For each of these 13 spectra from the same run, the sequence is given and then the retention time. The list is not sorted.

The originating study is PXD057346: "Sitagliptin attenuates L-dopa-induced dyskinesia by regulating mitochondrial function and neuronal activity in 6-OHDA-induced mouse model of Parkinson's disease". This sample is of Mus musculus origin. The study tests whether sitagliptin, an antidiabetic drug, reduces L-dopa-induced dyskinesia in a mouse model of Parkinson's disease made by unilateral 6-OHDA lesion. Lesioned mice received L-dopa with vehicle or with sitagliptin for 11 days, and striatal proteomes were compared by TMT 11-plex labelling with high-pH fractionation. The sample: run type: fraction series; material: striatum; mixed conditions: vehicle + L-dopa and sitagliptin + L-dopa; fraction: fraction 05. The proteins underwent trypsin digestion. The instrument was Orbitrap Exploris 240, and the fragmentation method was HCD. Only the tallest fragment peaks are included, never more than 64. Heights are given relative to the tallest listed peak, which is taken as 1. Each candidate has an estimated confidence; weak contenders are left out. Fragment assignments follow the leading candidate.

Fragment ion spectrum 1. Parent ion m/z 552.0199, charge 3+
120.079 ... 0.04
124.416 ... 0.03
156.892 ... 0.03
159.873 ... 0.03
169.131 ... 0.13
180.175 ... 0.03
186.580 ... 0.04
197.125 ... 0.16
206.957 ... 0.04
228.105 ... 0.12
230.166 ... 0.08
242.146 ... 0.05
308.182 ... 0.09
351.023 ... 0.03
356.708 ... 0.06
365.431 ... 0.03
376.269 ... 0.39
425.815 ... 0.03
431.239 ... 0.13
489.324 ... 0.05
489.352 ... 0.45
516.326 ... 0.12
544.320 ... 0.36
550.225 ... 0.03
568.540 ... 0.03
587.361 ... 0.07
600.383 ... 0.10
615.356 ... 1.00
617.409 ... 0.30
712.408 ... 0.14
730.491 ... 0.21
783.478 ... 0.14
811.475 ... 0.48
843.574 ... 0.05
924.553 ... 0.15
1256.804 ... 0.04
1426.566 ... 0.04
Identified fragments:
b4	615.356
b6	811.475
y2	489.352
y1	376.269
b3	544.320
y3	617.409
y4	730.491
PV internal	197.125
b7	924.553
b5	712.408
a6	783.478
b2	431.239
PV-CO internal	169.131
a3	516.326
y3-NH3	600.383
tag ion	230.166
a4	587.361
LQ internal	242.146
y5	843.574
Peptide: [+229.1629]-SNLAPVILQLK[+229.1629] (almost certain)
Recorded at 90.9 min

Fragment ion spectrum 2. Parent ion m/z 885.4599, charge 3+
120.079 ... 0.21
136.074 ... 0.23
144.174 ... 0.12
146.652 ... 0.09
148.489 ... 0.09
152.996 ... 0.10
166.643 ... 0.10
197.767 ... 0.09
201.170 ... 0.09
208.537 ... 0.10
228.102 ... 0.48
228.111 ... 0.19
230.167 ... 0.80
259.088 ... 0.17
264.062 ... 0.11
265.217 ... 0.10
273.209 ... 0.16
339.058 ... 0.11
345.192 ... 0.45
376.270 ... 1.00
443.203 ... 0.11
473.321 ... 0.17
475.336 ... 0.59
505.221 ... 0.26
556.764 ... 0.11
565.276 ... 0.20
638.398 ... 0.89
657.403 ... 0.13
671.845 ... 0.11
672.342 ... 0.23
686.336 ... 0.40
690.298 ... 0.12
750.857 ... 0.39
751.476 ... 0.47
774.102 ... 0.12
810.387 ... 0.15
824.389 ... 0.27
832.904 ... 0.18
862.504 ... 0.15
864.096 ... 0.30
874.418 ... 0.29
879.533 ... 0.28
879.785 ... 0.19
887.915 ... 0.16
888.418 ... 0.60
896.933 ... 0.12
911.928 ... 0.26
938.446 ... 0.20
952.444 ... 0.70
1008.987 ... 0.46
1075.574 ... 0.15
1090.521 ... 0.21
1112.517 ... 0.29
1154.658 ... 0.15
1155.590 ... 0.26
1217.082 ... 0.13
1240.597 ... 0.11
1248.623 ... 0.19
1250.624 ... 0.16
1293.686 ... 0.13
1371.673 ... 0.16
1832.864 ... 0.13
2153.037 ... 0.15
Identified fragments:
y1	376.270
y3	638.398
tag ion	230.167
b14(2+)	952.444
b13(2+)	888.418
y2	475.336
y4	751.476
b15(2+)	1008.987
b1	345.192
b10(2+)	686.336
b11(2+)	750.857
b8-NH3	1112.517
y5	879.533
b12(2+)	824.389
b2	505.221
y17(2+)	1155.590
imm(Y)	136.074
b16(2+)	1090.521
imm(F)	120.079
b8(2+)	565.276
parent-NH3(3+)	879.785
EE internal	259.088
b10	1371.673
y16(2+)	1075.574
y5-NH3	862.504
y7	1154.658
b8-NH3(2+)	556.764
b6-NH3(2+)	443.203
Peptide: [+229.1629]-DC[+57.0215]PSGRLNLEEFQQLYVK[+229.1629] (almost certain)
Recorded at 81.6 min

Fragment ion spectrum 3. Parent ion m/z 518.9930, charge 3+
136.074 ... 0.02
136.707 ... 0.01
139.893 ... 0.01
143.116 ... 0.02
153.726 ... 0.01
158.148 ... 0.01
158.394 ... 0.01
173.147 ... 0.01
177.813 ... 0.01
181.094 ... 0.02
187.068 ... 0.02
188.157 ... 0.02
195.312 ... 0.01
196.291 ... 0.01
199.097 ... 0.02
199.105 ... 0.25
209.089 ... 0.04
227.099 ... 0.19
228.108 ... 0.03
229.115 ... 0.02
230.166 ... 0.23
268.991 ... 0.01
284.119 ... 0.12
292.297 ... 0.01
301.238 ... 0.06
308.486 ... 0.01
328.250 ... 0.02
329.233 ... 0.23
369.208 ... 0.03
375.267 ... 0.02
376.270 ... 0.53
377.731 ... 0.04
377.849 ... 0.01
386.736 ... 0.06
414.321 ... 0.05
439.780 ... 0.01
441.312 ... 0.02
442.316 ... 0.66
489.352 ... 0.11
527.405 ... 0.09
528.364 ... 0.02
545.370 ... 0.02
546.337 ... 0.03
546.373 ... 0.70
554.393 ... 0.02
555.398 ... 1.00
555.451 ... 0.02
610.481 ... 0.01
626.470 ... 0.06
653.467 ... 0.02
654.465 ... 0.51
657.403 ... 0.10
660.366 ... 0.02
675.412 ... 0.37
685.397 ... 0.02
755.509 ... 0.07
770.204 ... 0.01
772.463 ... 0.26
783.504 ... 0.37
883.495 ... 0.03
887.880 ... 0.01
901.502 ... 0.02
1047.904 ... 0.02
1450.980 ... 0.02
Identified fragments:
b3	555.398
y3	546.373
b2	442.316
y1	376.270
b4	654.465
b5	783.504
y4	675.412
y5	772.463
EP-CO internal	199.105
tag ion	230.166
b1	329.233
EP internal	227.099
PEG internal	284.119
y2	489.352
y4-H2O	657.403
a3	527.405
a5	755.509
a1	301.238
y5(2+)	386.736
a4	626.470
a2	414.321
EP-H2O internal	209.089
y5-H2O(2+)	377.731
y6-H2O	883.495
y6	901.502
y3-H2O	528.364
VE internal	229.115
EG internal	187.068
Peptide: [+229.1629]-VLIVEPEGIK[+229.1629] (almost certain)
Recorded at 79.5 min

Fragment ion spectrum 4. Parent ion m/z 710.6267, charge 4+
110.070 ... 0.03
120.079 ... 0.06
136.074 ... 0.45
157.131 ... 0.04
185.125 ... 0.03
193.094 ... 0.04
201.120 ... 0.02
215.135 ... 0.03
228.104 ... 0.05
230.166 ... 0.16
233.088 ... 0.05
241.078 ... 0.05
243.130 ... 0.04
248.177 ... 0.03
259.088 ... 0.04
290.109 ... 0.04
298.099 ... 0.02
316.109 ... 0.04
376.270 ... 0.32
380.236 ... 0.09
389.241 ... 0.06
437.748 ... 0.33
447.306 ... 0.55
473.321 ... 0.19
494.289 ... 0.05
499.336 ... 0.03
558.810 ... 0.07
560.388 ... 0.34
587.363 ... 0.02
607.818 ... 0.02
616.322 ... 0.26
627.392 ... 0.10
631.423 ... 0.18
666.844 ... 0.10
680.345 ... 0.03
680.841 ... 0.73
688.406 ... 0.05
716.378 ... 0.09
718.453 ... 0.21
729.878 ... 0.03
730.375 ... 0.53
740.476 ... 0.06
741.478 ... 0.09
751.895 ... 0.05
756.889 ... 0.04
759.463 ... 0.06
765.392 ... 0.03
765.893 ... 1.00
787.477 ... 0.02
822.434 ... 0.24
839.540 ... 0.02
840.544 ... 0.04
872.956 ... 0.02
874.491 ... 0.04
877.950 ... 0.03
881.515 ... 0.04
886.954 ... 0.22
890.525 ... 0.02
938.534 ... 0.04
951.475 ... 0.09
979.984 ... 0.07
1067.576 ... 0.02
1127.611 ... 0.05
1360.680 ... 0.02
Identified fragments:
b10(2+)	765.893
b8(2+)	680.841
y2	447.306
b9(2+)	730.375
imm(Y)	136.074
y3	560.388
b4(2+)	437.748
y1	376.270
b7(2+)	616.322
b11(2+)	822.434
b12(2+)	886.954
y5	718.453
y4	631.423
tag ion	230.166
b3(2+)	380.236
b13(2+)	951.475
b6(2+)	558.810
b14(2+)	979.984
b3	759.463
b5(2+)	494.289
EE-H2O internal	241.078
b4	874.491
b10-H2O(2+)	756.889
LE internal	243.130
AL-CO internal	157.131
y7	938.534
EEG internal	316.109
EE internal	259.088
y6	881.515
LE-CO internal	215.135
AL internal	185.125
b12-H2O(2+)	877.950
b8	1360.680
y8	1067.576
EEG-H2O internal	298.099
Peptide: [+229.1629]-GK[+229.1629]DDLEDEVALEEGYSALAK[+229.1629] (almost certain)
Recorded at 87.6 min

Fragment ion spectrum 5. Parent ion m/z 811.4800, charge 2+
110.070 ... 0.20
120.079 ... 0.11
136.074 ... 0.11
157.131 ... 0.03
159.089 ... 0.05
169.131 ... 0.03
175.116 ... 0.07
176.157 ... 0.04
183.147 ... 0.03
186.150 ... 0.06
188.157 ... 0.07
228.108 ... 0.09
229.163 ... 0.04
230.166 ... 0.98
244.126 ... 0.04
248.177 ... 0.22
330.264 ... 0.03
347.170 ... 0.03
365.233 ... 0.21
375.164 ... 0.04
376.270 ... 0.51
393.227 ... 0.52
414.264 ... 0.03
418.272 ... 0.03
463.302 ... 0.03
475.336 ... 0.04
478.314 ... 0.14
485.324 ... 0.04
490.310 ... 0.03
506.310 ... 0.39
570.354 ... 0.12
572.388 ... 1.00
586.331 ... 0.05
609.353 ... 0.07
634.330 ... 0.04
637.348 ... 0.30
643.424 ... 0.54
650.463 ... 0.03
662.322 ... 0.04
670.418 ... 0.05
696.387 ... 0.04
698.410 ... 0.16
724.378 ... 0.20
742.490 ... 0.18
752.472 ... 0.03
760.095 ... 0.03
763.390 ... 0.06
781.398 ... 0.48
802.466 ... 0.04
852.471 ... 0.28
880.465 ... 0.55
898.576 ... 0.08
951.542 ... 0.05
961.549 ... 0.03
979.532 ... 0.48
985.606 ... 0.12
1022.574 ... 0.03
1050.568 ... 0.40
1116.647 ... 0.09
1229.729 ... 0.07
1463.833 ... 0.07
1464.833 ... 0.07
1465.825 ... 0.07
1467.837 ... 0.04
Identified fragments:
y3	572.388
tag ion	230.166
b6	880.465
y4	643.424
b1	393.227
y1	376.270
b5	781.398
b7	979.532
b8	1050.568
b2	506.310
b3	637.348
a6	852.471
a1	365.233
b4	724.378
y5	742.490
a2	478.314
y8	985.606
imm(Y)	136.074
y9	1116.647
y7	898.576
a3	609.353
y10	1229.729
b5-H2O	763.390
a7	951.542
y2	475.336
a4	696.387
parent-H2O(2+)	802.466
MSGV internal	375.164
SGV internal	244.126
a8	1022.574
Peptide: [+229.1629]-YLMSGVVAPVK[+229.1629] (almost certain)
Recorded at 77.8 min

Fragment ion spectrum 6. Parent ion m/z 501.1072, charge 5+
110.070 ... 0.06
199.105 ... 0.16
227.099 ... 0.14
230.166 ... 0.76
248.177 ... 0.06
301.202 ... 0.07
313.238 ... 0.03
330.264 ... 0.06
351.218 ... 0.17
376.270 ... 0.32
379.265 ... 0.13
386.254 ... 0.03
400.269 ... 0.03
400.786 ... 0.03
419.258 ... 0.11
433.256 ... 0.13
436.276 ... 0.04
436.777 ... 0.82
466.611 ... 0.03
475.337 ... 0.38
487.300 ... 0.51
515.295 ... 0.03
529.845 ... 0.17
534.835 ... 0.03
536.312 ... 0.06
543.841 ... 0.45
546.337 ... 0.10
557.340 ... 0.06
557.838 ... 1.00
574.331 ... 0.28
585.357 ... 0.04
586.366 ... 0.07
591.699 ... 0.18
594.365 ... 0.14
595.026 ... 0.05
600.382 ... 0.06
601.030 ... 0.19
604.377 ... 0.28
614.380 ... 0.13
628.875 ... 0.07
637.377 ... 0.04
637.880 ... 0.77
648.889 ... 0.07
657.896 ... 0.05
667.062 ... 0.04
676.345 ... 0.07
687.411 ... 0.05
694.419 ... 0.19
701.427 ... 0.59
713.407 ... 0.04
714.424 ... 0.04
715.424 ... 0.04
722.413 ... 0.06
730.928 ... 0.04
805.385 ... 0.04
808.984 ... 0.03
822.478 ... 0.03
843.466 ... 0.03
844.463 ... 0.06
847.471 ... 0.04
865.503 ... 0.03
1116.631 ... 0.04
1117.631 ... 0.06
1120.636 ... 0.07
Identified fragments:
b6(2+)	557.838
b4(2+)	436.777
y7(2+)	637.880
tag ion	230.166
y4	701.427
EK[+229.1629] internal	487.300
y2	475.337
y1	376.270
y3	604.377
SEK[+229.1629] internal	574.331
y8(2+)	694.419
b10(3+)	601.030
y5(2+)	529.845
y4(2+)	351.218
PE-CO internal	199.105
y6(2+)	594.365
PE internal	227.099
b7(2+)	614.380
b3(2+)	379.265
b8-H2O(2+)	648.889
y3-H2O	586.366
y7-H2O(2+)	628.875
b1	301.202
b9(2+)	722.413
b8(2+)	657.896
LSEK[+229.1629] internal	687.411
y6-H2O(2+)	585.357
b9-H2O(2+)	713.407
b2	400.269
Peptide: [+229.1629]-AVK[+229.1629]DELLSEK[+229.1629]PEVK[+229.1629] (almost certain)
Recorded at 59.7 min

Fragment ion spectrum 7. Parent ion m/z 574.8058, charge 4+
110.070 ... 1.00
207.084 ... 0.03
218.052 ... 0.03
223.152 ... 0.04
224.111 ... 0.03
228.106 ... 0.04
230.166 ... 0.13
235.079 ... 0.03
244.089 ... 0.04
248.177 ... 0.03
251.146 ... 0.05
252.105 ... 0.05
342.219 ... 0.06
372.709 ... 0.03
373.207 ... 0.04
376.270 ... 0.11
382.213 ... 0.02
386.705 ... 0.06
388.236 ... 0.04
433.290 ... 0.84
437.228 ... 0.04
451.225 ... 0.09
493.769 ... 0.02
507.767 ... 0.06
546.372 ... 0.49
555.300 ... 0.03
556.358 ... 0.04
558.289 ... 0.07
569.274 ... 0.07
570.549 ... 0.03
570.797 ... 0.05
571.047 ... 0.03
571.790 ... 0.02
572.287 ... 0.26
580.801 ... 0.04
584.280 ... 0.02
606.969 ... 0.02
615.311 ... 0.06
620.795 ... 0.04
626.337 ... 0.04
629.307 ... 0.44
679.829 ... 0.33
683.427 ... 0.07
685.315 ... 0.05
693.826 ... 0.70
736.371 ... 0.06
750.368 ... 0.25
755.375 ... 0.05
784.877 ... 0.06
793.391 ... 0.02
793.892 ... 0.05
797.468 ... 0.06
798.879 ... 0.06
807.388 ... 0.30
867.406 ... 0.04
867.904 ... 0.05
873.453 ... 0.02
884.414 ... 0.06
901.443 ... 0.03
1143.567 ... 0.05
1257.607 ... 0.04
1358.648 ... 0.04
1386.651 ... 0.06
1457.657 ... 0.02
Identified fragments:
imm(H)	110.070
y2	433.290
b10(2+)	693.826
y3	546.372
b9(2+)	629.307
b12(2+)	807.388
b8(2+)	572.287
b11(2+)	750.368
tag ion	230.166
y1	376.270
b6(2+)	451.225
y4	683.427
b6-NH3	884.414
y5	797.468
b12-NH3(2+)	798.879
b10	1386.651
b5(2+)	386.705
y4(2+)	342.219
b7(2+)	507.767
b13-NH3(2+)+i	867.904
b10-NH3(2+)	685.315
b8	1143.567
HL internal	251.146
b5-NH3	755.375
NH internal	252.105
parent-NH3(4+)+i	570.797
b13-NH3(2+)	867.406
a2	388.236
EN internal	244.089
b4-NH3	626.337
HL-CO internal	223.152
a10	1358.648
b9	1257.607
b9-NH3(2+)	620.795
parent-NH3(4+)+2i	571.047
b6	901.443
NH-CO internal	224.111
parent-NH3(4+)	570.549
b3-NH3	555.300
b13(3+)	584.280
a6	873.453
Peptide: [+229.1629]-GERAEELENELNHLGK[+229.1629] (almost certain)
Recorded at 57.9 min

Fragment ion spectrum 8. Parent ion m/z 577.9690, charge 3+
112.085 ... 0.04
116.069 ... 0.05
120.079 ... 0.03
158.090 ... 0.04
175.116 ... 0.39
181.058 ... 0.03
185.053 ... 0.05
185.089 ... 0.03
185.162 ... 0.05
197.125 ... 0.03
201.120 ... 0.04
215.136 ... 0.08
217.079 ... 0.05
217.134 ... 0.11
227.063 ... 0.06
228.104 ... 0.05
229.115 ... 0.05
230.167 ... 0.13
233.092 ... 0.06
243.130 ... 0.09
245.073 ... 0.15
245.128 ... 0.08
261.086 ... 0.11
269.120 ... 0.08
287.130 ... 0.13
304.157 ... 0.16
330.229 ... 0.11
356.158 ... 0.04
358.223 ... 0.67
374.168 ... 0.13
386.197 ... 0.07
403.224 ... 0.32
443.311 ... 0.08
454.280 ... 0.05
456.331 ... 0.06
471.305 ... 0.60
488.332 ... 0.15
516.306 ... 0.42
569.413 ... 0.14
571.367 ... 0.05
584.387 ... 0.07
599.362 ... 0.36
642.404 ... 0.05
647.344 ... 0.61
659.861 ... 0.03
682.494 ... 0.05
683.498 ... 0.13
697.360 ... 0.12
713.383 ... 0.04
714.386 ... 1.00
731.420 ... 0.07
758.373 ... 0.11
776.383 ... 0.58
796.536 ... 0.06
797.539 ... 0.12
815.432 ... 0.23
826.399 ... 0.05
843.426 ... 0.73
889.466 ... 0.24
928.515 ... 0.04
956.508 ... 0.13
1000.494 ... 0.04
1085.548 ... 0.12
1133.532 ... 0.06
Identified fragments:
b4	714.386
b5	843.426
b1	358.223
y5	647.344
b2	471.305
y6	776.383
y4	516.306
y1	175.116
b3	599.362
y3	403.224
y7	889.466
a5	815.432
y2	304.157
DE internal	245.073
LEM internal	374.168
y2-NH3	287.130
tag ion	230.167
b6	956.508
b7	1085.548
b4-NH3	697.360
EM internal	261.086
y6-H2O	758.373
a1	330.229
ML-CO internal	217.134
EL internal	243.130
a2	443.311
ML internal	245.128
EL-CO internal	215.136
y3-NH3	386.197
y9	1133.532
EM-CO internal	233.092
DE-H2O internal	227.063
VE internal	229.115
b2-NH3	454.280
a3	571.367
b5-NH3	826.399
DE-CO internal	217.079
y1-NH3	158.090
y8-H2O	1000.494
VE-CO internal	201.120
a6	928.515
imm(R-NH3)	112.085
LEM-H2O internal	356.158
Peptide: [+229.1629]-QLQDELEMLVER (almost certain)
Recorded at 96.5 min

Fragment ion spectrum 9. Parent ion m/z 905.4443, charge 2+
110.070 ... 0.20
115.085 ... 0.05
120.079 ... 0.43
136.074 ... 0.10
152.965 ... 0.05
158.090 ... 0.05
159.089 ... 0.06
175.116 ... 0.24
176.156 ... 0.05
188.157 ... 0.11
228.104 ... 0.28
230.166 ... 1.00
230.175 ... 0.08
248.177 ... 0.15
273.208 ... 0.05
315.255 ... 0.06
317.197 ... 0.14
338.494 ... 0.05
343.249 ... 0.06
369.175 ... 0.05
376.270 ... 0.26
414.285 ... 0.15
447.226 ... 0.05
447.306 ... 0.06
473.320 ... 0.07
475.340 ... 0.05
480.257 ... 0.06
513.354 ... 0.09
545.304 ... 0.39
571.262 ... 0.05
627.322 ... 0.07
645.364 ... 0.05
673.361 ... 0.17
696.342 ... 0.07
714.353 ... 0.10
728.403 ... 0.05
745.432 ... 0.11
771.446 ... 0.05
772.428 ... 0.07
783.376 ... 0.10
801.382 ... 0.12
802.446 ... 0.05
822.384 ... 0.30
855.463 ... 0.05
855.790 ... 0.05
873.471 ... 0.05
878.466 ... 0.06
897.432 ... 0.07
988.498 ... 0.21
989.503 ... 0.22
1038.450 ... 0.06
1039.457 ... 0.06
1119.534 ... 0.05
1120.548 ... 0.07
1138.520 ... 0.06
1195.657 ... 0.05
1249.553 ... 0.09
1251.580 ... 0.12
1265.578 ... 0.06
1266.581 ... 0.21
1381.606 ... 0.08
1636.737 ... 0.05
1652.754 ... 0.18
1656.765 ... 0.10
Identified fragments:
tag ion	230.166
b3	545.304
y7	822.384
y1	175.116
b7+i	989.503
b7	988.498
b4	673.361
b1	317.197
b5	772.428
y9+i	1039.457
y11	1265.578
y9	1038.450
y4	447.226
y1-NH3	158.090
b6	873.471
b6-H2O	855.463
b8	1119.534
a4	645.364
Peptide: [+229.1629]-SLDQVTDMMIANSR (almost certain)
Recorded at 82.2 min

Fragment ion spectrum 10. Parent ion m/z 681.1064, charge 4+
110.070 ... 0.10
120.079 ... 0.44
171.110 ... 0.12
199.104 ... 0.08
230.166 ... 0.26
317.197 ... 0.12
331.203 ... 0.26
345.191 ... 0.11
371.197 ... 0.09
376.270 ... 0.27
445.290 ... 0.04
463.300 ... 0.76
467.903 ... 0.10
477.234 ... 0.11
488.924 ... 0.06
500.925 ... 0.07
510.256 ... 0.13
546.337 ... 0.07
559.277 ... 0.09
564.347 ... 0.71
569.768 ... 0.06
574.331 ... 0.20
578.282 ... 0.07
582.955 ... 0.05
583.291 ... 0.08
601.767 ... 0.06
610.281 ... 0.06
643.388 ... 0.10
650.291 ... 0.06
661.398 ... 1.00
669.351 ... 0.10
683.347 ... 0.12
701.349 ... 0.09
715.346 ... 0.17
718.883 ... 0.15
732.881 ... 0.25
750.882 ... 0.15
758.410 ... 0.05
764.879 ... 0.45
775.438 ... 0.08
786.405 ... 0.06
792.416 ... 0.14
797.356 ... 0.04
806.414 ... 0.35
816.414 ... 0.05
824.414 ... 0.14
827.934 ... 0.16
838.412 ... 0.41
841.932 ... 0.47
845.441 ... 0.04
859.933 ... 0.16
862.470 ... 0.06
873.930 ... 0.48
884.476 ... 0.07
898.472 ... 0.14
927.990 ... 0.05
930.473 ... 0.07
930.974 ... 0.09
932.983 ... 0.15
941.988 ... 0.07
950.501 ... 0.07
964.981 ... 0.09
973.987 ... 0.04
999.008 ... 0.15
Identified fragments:
y4	661.398
y2	463.300
y3	564.347
b13(2+)	873.930
b11(2+)	764.879
imm(F)	120.079
b12(2+)	838.412
y1	376.270
tag ion	230.166
y4(2+)	331.203
b10(2+)	715.346
b11(3+)	510.256
PT-CO internal	171.110
a1	317.197
b10(3+)	477.234
b1	345.191
y4-H2O	643.388
imm(H)	110.070
b15-H2O(2+)	964.981
b12(3+)	559.277
b14(2+)+i	930.974
y5	775.438
PT internal	199.104
b13(3+)+i	583.291
y3-H2O	546.337
b14(2+)	930.473
y6	862.470
b8-NH3(2+)	601.767
b8(2+)	610.281
b4	650.291
y5-NH3	758.410
b13(3+)	582.955
b15(2+)	973.987
b5	797.356
y6-NH3	845.441
y2-H2O	445.290
Peptide: [+229.1629]-DM[+15.9949]ASFHERPIVFALSNPTSK[+229.1629] (almost certain)
Recorded at 63.7 min

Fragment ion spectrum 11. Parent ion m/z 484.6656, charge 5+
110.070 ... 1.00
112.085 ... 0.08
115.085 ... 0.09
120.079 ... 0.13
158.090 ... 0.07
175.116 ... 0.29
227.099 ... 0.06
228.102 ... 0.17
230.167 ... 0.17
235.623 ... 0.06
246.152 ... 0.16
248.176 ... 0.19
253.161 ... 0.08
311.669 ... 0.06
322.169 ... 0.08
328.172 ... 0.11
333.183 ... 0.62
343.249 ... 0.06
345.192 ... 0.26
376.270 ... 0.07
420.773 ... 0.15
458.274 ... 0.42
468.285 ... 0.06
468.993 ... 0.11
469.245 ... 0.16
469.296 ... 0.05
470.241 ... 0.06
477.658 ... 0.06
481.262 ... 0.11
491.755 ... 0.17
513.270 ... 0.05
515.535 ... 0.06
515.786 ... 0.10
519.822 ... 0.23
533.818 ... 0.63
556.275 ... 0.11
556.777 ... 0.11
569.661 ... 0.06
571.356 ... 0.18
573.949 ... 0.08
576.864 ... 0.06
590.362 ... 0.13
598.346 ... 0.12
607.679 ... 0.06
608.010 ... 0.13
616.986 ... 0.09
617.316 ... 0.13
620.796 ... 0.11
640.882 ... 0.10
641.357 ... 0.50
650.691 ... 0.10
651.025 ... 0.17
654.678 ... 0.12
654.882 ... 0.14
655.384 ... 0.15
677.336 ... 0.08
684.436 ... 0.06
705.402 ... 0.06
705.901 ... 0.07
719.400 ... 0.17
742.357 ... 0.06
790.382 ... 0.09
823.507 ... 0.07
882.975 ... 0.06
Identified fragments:
imm(H)	110.070
b7(2+)	533.818
y3	333.183
b2	458.274
y1	175.116
b1	345.192
b3	571.356
b10(2+)	719.400
b14(3+)+i	651.025
tag ion	230.167
y8(2+)	491.755
y2	246.152
b9(2+)+i	655.384
b5(2+)	420.773
b9(2+)	654.882
b8(2+)	590.362
y15(3+)+i	617.316
y16(3+)	654.678
y8(3+)	328.172
parent-NH3(5+)	481.262
y10(2+)	620.796
y9(2+)+i	556.777
y9(2+)	556.275
b14(3+)	650.691
y15(3+)	616.986
y13(2+)	790.382
imm(R-NH3)	112.085
y11(2+)	677.336
b5-NH3	823.507
y1-NH3	158.090
y4(2+)	235.623
b4	684.436
b12(3+)	569.661
y4	470.241
b13(3+)	607.679
PE internal	227.099
ELRN internal	513.270
b6(2+)	469.296
Peptide: [+229.1629]-DILLRPELEELRNEHSAR (almost certain)
Recorded at 54.4 min

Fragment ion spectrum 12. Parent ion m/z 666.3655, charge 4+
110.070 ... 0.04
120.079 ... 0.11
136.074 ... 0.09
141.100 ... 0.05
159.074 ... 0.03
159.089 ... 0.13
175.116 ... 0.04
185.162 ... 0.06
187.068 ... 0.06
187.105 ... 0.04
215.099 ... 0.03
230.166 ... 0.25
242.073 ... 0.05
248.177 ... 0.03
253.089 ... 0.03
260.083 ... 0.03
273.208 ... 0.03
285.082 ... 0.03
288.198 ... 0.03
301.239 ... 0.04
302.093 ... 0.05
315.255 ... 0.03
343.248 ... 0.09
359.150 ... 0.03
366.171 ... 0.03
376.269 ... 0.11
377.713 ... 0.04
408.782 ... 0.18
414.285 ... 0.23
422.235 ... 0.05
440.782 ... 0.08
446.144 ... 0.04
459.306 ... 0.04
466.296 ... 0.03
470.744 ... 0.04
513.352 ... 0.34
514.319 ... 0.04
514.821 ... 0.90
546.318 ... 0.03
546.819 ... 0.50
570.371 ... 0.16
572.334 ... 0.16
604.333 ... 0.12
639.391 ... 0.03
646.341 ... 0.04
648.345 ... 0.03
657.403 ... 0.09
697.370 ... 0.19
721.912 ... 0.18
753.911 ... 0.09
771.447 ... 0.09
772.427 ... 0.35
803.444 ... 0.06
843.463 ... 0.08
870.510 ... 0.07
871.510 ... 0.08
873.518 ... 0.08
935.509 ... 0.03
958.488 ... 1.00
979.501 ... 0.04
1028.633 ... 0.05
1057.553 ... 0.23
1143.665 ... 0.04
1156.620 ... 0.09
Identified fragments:
b8	958.488
y5-CH4SO(2+)	514.821
y5(2+)	546.819
b6	772.427
b3	513.352
tag ion	230.166
b2	414.285
b9	1057.553
y7(2+)	697.370
y3-CH4SO(2+)	408.782
y8-CH4SO(2+)	721.912
y6-CH4SO(2+)	572.334
b4	570.371
imm(W)	159.089
y6(2+)	604.333
y1	376.269
b1	343.248
b5	657.403
y8(2+)	753.911
b10	1156.620
y9-CH4SO(2+)	771.447
b7	843.463
y3(2+)	440.782
y9(2+)	803.444
DA internal	187.068
DAD internal	302.093
y5-CH4SO	1028.633
GSD-H2O internal	242.073
DV-CO internal	187.105
y2-CH4SO	459.306
y6-CH4SO	1143.665
GSD internal	260.083
a1	315.255
DA-CO internal	159.074
b5-H2O	639.391
VGSD internal	359.150
DV internal	215.099
Peptide: [+229.1629]-IAVGSDADVVIWDPDK[+229.1629]M[+15.9949]K[+229.1629] (almost certain)
Recorded at 85.2 min

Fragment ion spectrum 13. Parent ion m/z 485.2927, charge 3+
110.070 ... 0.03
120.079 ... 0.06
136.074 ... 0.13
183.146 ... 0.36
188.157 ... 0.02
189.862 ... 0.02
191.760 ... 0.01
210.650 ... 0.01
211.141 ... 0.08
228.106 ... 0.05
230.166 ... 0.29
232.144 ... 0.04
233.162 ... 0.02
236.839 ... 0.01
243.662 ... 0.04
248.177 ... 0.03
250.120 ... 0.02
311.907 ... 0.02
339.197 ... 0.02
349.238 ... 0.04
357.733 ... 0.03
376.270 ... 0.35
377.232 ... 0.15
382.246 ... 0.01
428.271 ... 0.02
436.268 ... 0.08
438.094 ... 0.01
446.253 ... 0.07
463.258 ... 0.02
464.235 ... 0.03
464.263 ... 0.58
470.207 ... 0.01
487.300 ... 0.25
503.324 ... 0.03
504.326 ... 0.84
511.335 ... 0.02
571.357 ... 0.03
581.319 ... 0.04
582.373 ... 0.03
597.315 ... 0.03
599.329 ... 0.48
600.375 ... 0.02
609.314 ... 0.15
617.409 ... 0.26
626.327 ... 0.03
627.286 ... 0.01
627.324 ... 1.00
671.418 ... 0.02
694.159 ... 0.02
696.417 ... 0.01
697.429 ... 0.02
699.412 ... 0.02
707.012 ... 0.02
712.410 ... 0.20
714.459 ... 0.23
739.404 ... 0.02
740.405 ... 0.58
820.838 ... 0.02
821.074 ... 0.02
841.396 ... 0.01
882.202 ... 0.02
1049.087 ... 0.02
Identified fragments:
b3	627.324
y2	504.326
b4	740.405
b2	464.263
a3	599.329
LP-CO internal	183.146
y1	376.270
tag ion	230.166
y3	617.409
y2-NH3	487.300
y4	714.459
a4	712.410
b3-H2O	609.314
b1	377.232
imm(Y)	136.074
LP internal	211.141
a2	436.268
b2-H2O	446.253
imm(F)	120.079
a1	349.238
y4(2+)	357.733
y4-NH3	697.429
PIQ internal	339.197
Peptide: [+229.1629]-FSYLPIQK[+229.1629] (almost certain)
Recorded at 78.0 min